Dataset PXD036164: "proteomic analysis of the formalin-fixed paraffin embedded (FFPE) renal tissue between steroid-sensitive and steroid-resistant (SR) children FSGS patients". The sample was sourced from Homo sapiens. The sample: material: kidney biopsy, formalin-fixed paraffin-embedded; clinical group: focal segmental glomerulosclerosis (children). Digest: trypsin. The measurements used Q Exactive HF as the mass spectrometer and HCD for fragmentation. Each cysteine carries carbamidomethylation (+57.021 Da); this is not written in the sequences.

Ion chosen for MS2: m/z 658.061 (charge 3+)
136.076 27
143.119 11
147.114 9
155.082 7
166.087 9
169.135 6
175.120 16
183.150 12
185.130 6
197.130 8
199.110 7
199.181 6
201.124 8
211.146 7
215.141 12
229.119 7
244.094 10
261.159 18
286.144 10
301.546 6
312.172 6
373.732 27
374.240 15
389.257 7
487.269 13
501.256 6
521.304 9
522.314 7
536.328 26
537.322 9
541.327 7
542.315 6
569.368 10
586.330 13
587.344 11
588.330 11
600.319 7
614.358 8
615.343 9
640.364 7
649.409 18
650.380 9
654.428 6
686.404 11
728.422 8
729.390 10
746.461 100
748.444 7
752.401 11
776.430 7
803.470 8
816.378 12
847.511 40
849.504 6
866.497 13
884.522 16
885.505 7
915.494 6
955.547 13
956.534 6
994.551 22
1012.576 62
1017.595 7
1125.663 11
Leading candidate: EAVLK[Dimethyl]LSDAGITPLFLTR, fair
Measured neutral mass: 1971.161 Da
What each peak is:
y1 +R	175.12
y3 +LT	389.26
y4 +F	536.33
y5 +L	649.41
y6 +P	746.46
y6++	373.73
y7 +T	847.51
y9 +GI	1017.60
b5	569.37
b8 +LSD	884.52
b9 +A	955.55
b10 +G	1012.58
b11 +I	1125.66
b8-H2O	866.50
b10-H2O	994.55
int. PL-CO	183.15
int. IT-H2O	197.13
int. TP	199.11
int. LS	201.12
int. PL	211.15
int. IT	215.14
int. DAG	244.09